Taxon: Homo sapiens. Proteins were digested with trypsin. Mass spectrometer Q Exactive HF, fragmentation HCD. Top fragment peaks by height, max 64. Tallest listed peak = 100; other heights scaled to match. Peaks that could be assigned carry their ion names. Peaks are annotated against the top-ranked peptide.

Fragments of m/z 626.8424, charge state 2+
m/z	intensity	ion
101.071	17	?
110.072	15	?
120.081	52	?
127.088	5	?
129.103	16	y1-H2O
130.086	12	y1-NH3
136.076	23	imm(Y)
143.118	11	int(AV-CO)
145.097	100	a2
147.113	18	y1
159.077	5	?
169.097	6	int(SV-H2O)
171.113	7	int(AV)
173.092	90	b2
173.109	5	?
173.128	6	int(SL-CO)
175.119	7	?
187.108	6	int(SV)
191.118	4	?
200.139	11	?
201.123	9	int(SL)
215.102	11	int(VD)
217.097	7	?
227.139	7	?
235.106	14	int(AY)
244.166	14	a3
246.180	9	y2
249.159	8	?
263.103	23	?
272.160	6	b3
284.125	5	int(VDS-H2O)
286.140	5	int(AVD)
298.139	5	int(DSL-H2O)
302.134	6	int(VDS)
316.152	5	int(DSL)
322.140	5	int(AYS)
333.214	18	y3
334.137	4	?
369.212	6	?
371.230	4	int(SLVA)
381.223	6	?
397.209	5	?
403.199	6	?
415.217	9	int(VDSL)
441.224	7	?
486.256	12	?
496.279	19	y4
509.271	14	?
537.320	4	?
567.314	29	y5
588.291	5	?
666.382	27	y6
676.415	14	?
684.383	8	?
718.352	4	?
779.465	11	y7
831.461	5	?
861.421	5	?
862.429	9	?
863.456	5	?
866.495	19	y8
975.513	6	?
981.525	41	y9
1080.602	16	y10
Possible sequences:
#1 TAVDSLVAYSVK [99%]
Elemental formula: C56H93N13O19
Monoisotopic mass: 1251.6711 Da
Error: -0.7 ppm
Explained intensity: 66%
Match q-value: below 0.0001
Protein: Cytoskeleton-associated protein 4 (CKAP4, Q07065)
Position in protein: 555-566
Organism: Homo sapiens
Neutral mass: 1251.670 Da